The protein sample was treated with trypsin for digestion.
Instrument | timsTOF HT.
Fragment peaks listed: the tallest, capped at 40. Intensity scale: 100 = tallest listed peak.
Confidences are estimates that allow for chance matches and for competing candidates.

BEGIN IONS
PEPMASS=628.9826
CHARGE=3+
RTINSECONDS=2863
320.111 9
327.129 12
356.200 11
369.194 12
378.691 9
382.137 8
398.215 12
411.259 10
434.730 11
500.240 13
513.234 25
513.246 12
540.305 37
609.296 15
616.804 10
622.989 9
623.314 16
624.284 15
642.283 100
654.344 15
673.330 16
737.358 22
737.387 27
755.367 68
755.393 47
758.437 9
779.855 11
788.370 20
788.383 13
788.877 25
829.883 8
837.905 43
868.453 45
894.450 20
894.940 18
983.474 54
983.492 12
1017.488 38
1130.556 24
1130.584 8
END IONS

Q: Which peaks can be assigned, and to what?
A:
  382.137 internal EDH
  398.215 y3
  411.259 b4
  434.730 y7(2+)
  513.246 y4
  540.305 b5
  622.989 precursor-H2O(3+)
  623.314 precursor-NH3(3+)
  624.284 y5-H2O
  642.283 y5
  654.344 b6
  673.330 y11(2+)
  737.358 y6-H2O
  737.387 b7-H2O
  755.367 y6
  755.393 b7
  779.855 y13-NH3(2+)
  788.370 y13(2+)
  788.877 y13(2+) 13C
  837.905 y14(2+)
  868.453 y7
  894.450 y15(2+)
  983.474 y8
  1017.488 b9
  1130.556 y9
  1130.584 b10

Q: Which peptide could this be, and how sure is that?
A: PLVTENTFDLIEDHNK [confident]

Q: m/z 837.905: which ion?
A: At m/z 837.905 the ion is y14(2+), which denotes the last 14 residues (VTENTFDLIEDHNK), charge 2+.

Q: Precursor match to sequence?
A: The mass error is -0.3 ppm, as the calculated m/z is 628.9828.

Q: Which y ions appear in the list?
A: y3, y4, y5, y6, y7, y8, y9, y11, y13, y14 and y15.